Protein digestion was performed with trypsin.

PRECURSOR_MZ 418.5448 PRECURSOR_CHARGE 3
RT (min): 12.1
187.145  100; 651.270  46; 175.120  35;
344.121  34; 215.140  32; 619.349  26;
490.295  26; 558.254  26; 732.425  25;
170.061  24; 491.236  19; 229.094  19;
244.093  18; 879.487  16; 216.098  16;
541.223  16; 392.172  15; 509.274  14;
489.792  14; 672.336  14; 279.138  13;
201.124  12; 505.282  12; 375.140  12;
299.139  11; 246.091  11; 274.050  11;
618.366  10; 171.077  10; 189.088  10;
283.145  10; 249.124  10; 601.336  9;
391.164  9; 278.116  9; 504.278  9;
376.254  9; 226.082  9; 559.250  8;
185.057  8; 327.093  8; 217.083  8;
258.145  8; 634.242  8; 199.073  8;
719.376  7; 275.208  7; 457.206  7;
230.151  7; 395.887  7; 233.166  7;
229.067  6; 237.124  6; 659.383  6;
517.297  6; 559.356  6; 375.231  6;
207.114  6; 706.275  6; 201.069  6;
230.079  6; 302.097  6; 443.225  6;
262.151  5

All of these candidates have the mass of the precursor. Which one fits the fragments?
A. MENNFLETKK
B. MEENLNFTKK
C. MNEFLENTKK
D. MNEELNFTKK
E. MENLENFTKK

It's C: MNEFLENTKK.

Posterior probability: 99%
Explained peaks: y2 = 275.21 | y3 = 376.25 | y4 = 490.30 | y5 = 619.35 | y6 = 732.43 | y7 = 879.49 | b2 = 246.09 | b3 = 375.14 | y5-H2O = 601.34 | b2-NH3 = 229.07